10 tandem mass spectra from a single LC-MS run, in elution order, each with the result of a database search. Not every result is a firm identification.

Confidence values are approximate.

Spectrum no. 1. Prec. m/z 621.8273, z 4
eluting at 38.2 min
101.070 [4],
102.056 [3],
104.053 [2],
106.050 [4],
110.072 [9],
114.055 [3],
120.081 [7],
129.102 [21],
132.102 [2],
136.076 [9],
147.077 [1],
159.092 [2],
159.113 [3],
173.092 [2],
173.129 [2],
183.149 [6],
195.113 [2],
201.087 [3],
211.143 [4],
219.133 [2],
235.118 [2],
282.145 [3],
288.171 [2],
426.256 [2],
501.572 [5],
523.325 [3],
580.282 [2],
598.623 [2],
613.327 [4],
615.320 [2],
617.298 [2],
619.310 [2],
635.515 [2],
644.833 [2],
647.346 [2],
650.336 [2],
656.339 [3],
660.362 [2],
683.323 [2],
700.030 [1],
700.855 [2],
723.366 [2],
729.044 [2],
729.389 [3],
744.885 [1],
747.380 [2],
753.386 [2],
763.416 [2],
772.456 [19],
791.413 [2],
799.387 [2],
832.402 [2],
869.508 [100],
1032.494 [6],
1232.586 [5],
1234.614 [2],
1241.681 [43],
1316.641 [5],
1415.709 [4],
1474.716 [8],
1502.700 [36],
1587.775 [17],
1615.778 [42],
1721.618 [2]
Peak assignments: 132.102 is y1, 219.133 is y2, 772.456 is y7, 869.508 is y8, 700.030 is y19+++, 729.044 is y20+++, 114.055 is b1, 201.087 is b2, 683.323 is b13++, 1502.700 is b14, 501.572 is b14+++, 1615.778 is b15, 426.256 is y8-H2O++, 282.145 is b3-H2O, 799.387 is b15-H2O++, 173.092 is a2, 183.149 is internal LP-CO, 195.113 is internal PP, 211.143 is internal LP, 235.118 is internal PH, 523.325 is internal PPLSK, 101.070 is imm(Q), 102.056 is imm(E), 110.072 is imm(H)
ID: [Acetyl]-ASVSTHGNQEKSPHLPPLSKQSL (fairly confident)
Formula: C107H174N32O36
Calculated monoisotopic mass: 2483.2769 Da
Backbone bonds with an ion: 10 of 22
Residues whose order the peaks leave open: T5-P13, P17-Q21

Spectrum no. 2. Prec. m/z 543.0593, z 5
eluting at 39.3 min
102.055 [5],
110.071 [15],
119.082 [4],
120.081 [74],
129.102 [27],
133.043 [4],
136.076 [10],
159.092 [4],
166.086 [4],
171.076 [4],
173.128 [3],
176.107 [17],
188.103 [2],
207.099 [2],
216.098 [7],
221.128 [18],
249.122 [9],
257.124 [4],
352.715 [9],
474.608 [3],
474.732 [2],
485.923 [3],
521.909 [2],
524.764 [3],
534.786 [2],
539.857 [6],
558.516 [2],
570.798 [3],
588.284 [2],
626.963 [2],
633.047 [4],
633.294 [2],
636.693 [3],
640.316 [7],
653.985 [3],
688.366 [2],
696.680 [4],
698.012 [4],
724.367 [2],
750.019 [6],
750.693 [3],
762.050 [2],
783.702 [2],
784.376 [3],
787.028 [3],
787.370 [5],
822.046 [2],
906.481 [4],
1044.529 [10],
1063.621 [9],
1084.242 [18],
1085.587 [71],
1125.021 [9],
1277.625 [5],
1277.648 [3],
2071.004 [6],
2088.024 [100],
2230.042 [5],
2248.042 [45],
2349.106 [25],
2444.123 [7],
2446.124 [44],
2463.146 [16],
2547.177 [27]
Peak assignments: 352.715 is y6++, 906.481 is y8, 570.798 is y10++, 1277.648 is y11, 2088.024 is y18, 1044.529 is y18++, 696.680 is y18+++, 2248.042 is y19, 750.019 is y19+++, 2349.106 is y20, 783.702 is y20+++, 2463.146 is y21, 249.122 is b2, 129.102 is y1-H2O, 2071.004 is y18-NH3, 2230.042 is y19-H2O, 2446.124 is y21-NH3, 2547.177 is b22-H2O, 221.128 is a2, 188.103 is internal TN-CO, 216.098 is internal TN, 102.055 is imm(E), 110.071 is imm(H), 120.081 is imm(F), 133.043 is imm(C(cam)), 136.076 is imm(Y)
ID: FTNTC[Carbamidomethyl]PADREIEHAYSDAAKRMK (fairly confident)
Formula: C114H179N35O38S2
Calculated monoisotopic mass: 2710.2592 Da
Backbone bonds with an ion: 8 of 22
Residues whose order the peaks leave open: F1-T2, P6-E12, A14-Y15, S16-D17, A18-K23

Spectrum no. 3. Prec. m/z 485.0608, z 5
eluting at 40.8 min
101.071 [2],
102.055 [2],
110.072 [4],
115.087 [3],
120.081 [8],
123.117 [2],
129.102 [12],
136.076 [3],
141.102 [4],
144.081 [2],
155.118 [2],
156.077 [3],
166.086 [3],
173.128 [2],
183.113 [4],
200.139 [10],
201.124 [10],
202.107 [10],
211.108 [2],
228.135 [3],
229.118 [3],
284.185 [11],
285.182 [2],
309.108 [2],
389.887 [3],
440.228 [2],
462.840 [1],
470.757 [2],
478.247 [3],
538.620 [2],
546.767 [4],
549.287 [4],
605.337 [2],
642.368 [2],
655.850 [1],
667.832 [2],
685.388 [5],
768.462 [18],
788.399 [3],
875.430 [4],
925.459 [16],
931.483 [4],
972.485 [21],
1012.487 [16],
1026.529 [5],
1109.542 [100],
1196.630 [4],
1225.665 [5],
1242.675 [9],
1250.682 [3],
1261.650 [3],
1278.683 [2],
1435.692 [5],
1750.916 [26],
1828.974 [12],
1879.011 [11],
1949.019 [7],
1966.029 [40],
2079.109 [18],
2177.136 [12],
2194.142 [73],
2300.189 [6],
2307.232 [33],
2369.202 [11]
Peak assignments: 156.077 is y1, 925.459 is y8, 1012.487 is y9, 1109.542 is y10, 667.832 is y12++, 1750.916 is y15, 1879.011 is y16, 1966.029 is y17, 2079.109 is y18, 2194.142 is y19, 2307.232 is y20, 228.135 is b2, 478.247 is y4-H2O, 546.767 is y10-NH3++, 931.483 is y16-NH3++, 1949.019 is y17-NH3, 2177.136 is y19-NH3, 211.108 is b2-NH3, 200.139 is a2, 173.128 is internal LS-CO, 183.113 is internal LS-H2O, 201.124 is internal LS, 229.118 is internal LD, 101.071 is imm(Q), 102.055 is imm(E), 110.072 is imm(H), 120.081 is imm(F)
ID: NLDLSKFRLPQPSSGRESPRH (confident)
Formula: C104H169N35O32
Calculated monoisotopic mass: 2420.2673 Da
Backbone bonds with an ion: 11 of 20
Residues whose order the peaks leave open: F7-L9, P10-Q11, S14-R20

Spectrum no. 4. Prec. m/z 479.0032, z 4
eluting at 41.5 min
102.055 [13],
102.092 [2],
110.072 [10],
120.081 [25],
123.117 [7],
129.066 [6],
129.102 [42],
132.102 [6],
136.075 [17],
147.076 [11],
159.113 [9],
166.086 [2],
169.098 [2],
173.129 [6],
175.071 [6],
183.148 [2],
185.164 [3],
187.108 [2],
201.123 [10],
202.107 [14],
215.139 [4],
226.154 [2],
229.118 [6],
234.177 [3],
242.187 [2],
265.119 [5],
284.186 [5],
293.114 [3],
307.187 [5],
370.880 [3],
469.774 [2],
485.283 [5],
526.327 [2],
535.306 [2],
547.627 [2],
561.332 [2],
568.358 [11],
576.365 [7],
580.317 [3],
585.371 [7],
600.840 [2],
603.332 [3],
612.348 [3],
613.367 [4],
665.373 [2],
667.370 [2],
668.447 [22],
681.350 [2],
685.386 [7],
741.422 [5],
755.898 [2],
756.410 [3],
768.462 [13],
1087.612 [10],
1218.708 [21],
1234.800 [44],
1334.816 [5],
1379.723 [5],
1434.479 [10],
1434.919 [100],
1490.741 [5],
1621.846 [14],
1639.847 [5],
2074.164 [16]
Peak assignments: 132.102 is y1, 561.332 is y9++, 1218.708 is y10, 1639.847 is y13, 580.317 is y14+++, 175.071 is b2, 665.373 is y11-H2O++, 1621.846 is y13-H2O, 147.076 is a2, 102.055 is imm(E), 120.081 is imm(F), 136.075 is imm(Y)
ID: SSVEYEPKEKTFDKIL (fairly confident)
Formula: C87H137N19O29
Calculated monoisotopic mass: 1911.9830 Da
Backbone bonds with an ion: 5 of 15
Residues whose order the peaks leave open: E4-E6, K8-I15

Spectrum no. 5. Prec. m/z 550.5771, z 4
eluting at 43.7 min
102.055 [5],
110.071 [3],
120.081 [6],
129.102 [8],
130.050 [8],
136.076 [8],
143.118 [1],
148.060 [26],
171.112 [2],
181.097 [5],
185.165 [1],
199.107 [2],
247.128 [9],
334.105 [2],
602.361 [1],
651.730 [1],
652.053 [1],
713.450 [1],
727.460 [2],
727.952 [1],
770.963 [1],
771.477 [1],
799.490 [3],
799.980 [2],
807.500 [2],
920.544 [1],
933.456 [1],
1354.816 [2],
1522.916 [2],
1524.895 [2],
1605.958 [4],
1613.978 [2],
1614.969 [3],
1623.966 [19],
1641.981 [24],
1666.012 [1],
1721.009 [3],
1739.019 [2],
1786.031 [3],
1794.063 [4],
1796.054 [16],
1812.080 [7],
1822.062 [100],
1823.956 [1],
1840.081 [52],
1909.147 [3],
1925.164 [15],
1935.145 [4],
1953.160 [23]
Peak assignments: 148.060 is y1, 247.128 is y2, 1354.816 is b11, 727.460 is b12++, 770.963 is b13++, 1641.981 is b14, 1739.019 is b15, 1840.081 is b16, 920.544 is b16++, 1953.160 is b17, 651.730 is b17+++, 130.050 is y1-H2O, 1522.916 is b13-H2O, 1623.966 is b14-H2O, 1721.009 is b15-H2O, 1822.062 is b16-H2O, 1935.145 is b17-H2O, 1613.978 is a14, 1812.080 is a16, 1925.164 is a17, 171.112 is internal TP-CO, 181.097 is internal TP-H2O, 199.107 is internal TP, 102.055 is imm(E), 136.076 is imm(Y), 1614.969 is a14 13C
ID: LIVRYTRKVPQVSTPTLVE (fairly confident)
Formula: C100H171N27O28
Calculated monoisotopic mass: 2198.2787 Da
Backbone bonds with an ion: 8 of 18
Residues whose order the peaks leave open: L1-Q11

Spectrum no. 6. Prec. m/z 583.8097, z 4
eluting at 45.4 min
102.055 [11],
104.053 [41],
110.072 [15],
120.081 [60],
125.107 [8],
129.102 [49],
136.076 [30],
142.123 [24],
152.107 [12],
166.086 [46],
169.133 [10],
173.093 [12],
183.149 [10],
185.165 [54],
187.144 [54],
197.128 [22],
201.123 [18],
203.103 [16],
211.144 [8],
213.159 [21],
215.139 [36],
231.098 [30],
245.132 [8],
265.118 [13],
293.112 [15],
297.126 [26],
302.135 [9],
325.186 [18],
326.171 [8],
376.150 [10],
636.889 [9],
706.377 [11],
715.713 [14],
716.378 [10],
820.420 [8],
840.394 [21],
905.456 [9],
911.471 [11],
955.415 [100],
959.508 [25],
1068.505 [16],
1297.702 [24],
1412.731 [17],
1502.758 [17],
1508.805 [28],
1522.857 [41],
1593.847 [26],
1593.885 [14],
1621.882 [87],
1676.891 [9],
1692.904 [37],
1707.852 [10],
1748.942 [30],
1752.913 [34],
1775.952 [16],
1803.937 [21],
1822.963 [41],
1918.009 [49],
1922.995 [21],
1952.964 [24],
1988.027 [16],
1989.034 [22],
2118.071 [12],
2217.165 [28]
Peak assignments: 166.086 is y1, 297.126 is y2, 1593.847 is y13, 1707.852 is y14, 1918.009 is y16, 959.508 is y16++, 1989.034 is y17, 2118.071 is y18, 215.139 is b2, 1922.995 is b17, 1803.937 is y15-NH3, 197.128 is b2-H2O, 326.171 is b3-H2O, 1676.891 is b15-NH3, 187.144 is a2, 302.135 is internal TEA, 325.186 is internal PLN, 102.055 is imm(E), 104.053 is imm(M), 120.081 is imm(F)
ID: LTEAPLNPKANREKMTQIMF (fairly confident)
Formula: C102H170N28O30S2
Calculated monoisotopic mass: 2331.2079 Da
Backbone bonds with an ion: 8 of 19
Residues whose order the peaks leave open: L1-T2, P5-L6, P8-Q17

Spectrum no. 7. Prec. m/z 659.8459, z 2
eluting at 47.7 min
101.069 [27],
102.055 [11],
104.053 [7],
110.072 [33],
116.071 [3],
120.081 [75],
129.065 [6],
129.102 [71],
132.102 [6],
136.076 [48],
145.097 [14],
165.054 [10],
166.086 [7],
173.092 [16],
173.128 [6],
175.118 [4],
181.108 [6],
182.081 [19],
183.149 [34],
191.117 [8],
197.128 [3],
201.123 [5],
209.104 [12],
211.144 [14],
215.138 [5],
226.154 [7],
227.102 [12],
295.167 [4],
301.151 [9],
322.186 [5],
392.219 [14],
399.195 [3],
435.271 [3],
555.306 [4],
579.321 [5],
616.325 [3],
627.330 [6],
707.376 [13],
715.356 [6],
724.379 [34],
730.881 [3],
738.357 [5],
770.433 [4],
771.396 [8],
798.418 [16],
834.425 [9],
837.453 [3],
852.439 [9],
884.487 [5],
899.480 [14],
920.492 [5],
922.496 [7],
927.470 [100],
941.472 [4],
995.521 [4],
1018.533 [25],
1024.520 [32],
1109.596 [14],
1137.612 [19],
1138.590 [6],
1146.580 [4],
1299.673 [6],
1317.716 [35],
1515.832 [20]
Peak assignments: 182.081 is y1, 295.167 is y2, 392.219 is y3, 1018.533 is y8, 1146.580 is y9, 173.092 is b2, 301.151 is b3, 798.418 is b7, 927.470 is b8, 1024.520 is b9, 1137.612 is b10, 145.097 is a2, 770.433 is a7, 899.480 is a8, 627.330 is internal PRLME, 724.379 is internal PRLMEP, 101.069 is imm(Q), 102.055 is imm(E), 104.053 is imm(M), 136.076 is imm(Y)
ID: TAQPRLMEPIY (fairly confident)
Formula: C59H95N15O17S
Calculated monoisotopic mass: 1317.6751 Da
Backbone bonds with an ion: 6 of 10
Residues whose order the peaks leave open: T1-A2, P4-M7

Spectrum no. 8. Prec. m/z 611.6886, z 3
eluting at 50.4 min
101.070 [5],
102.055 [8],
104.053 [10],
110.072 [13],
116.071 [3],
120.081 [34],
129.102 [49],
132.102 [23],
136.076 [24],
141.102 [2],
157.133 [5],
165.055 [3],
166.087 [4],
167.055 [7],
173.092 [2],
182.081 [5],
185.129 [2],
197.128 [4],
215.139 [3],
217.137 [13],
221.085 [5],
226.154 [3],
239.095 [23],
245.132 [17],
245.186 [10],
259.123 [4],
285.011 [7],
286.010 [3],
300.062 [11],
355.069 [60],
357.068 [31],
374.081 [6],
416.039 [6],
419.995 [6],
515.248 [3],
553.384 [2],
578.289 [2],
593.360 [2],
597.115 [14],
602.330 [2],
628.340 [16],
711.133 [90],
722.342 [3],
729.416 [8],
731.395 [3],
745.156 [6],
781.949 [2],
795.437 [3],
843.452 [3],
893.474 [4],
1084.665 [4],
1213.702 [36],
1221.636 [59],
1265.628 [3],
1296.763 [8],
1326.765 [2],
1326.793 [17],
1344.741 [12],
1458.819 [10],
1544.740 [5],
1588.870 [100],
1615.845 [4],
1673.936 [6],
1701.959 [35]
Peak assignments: 132.102 is y1, 245.186 is y2, 245.132 is b2, 729.416 is b6, 843.452 is b7, 1296.763 is b11, 1588.870 is b13, 1701.959 is b14, 217.137 is a2, 102.055 is imm(E), 104.053 is imm(M), 136.076 is imm(Y)
ID: MLMPKKNRIAIYELL (fairly confident)
Formula: C84H145N21O20S2
Calculated monoisotopic mass: 1832.0416 Da
Backbone bonds with an ion: 6 of 14
Residues whose order the peaks leave open: M1-L2, M3-K6, R8-I11, Y12-E13

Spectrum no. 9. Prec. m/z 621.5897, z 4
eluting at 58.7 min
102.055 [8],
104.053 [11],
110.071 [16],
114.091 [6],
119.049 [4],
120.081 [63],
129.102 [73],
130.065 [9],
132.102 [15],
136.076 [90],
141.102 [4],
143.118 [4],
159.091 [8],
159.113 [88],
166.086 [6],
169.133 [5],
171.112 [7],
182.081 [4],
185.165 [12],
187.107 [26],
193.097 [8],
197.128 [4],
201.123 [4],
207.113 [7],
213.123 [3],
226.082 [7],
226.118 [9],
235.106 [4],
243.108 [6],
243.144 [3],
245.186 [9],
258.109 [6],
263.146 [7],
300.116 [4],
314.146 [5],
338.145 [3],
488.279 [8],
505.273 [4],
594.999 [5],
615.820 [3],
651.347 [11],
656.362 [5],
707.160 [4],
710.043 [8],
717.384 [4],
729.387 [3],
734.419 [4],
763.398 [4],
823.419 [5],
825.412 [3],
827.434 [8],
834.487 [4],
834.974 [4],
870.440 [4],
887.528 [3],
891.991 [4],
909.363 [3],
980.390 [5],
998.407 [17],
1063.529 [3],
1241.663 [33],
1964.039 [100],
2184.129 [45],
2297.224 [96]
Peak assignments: none
ID: unidentified

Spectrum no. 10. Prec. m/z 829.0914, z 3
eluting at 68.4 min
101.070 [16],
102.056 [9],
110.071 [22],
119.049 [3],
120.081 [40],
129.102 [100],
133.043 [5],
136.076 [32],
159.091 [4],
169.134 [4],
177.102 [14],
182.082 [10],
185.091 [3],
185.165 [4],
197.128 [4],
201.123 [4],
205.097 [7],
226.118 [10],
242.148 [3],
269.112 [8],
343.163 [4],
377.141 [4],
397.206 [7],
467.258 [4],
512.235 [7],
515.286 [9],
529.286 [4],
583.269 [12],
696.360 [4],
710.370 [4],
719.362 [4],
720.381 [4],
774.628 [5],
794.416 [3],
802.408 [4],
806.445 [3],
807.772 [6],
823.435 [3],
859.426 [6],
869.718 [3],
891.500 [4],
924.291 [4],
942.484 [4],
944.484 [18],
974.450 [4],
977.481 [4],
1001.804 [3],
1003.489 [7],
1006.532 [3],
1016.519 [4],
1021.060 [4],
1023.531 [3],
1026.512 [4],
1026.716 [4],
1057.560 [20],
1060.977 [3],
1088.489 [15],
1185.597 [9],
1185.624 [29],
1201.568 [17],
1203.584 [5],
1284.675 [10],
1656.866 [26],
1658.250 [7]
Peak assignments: 182.082 is y1, 269.112 is y2, 397.206 is y3, 512.235 is y4, 583.269 is y5, 696.360 is y6, 859.426 is y7, 974.450 is y8, 1088.489 is y9, 1201.568 is y10, 205.097 is b2, 377.141 is b4, 719.362 is b7, 944.484 is b10, 1057.560 is b11, 529.286 is b11++, 1185.624 is b12, 1284.675 is b13, 177.102 is a2, 226.118 is internal PAG, 242.148 is internal LQ, 343.163 is internal LND, 467.258 is internal PAGLQ, 101.070 is imm(Q), 120.081 is imm(F), 136.076 is imm(Y)
ID: GFGDLKTPAGLQVLNDYLADKSY (confident)
Formula: C113H173N27O36
Calculated monoisotopic mass: 2484.2537 Da
Backbone bonds with an ion: 16 of 22
Residues whose order the peaks leave open: G1-F2, G3-D4, L5-T7, P8-G10

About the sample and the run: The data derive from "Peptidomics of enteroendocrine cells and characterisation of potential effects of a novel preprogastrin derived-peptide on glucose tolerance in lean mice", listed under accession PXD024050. Source organism: Mus musculus. Keep in mind that nobody digested this sample with a protease before measuring it. These spectra were measured on Q Exactive.